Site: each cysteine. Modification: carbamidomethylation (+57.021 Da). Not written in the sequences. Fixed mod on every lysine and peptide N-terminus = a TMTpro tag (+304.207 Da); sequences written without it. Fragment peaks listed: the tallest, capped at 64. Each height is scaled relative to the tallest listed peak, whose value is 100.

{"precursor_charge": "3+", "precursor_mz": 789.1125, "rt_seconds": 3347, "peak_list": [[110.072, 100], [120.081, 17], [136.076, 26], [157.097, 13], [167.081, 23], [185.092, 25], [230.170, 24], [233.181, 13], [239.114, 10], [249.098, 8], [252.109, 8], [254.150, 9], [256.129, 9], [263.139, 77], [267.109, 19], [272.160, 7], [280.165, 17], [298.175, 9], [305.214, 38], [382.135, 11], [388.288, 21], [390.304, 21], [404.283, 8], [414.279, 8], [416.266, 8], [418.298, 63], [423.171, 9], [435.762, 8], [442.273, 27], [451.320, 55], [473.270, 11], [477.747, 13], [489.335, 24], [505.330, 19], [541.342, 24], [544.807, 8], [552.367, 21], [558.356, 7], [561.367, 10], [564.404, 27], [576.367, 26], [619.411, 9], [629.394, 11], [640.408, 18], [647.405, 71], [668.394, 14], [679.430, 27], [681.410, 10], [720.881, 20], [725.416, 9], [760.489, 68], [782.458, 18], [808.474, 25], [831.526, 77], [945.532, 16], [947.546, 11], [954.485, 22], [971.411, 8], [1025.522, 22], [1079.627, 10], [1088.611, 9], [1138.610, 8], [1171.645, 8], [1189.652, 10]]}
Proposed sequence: LASALAPSIYEHEDIK
Conf.: 99%
Other contenders: none in contention
Modifications: only the fixed ones | Elemental formula: C95[13C]14H175N21[15N]4O32 | Theoretical neutral mass: 2364.3186 Da | Cleavages seen: 11 of 15 | Protein: DNA replication licensing factor MCM4 (MCM4, P33991) | Organism: Homo sapiens | Measured neutral mass: 2364.316 Da | Residues the ladder does not order: P7-E11
Matched peaks:
| m/z | ion |
|---|---|
| 451.320 | y1 |
| 564.404 | y2 |
| 679.430 | y3 |
| 808.474 | y4 |
| 945.532 | y5 |
| 473.270 | y5++ |
| 418.298 | b1 |
| 489.335 | b2 |
| 576.367 | b3 |
| 647.405 | b4 |
| 760.489 | b5 |
| 831.526 | b6 |
| 558.356 | b3-H2O |
| 629.394 | b4-H2O |
| 390.304 | a1 |
| 619.411 | a4 |
| 157.097 | int PS-CO |
| 167.081 | int PS-H2O |
| 185.092 | int PS |
| 239.114 | int EH-CO |
| 249.098 | int EH-H2O |
| 254.150 | int SAL-H2O |
| 256.129 | int APS |
| 267.109 | int EH |
| 272.160 | int SAL |
| 280.165 | int PSI-H2O |
| 298.175 | int PSI |
| 382.135 | int HED |
| 110.072 | immonium H |
| 136.076 | immonium Y |
| 305.214 | cleaved tag |

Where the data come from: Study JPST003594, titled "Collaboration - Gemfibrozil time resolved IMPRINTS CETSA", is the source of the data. Species: Homo sapiens. Sample conditions: strain: PC3; fraction: 12. Proteins were subjected to digestion with trypsin. Acquisition details: instrument Q Exactive, fragmentation HCD.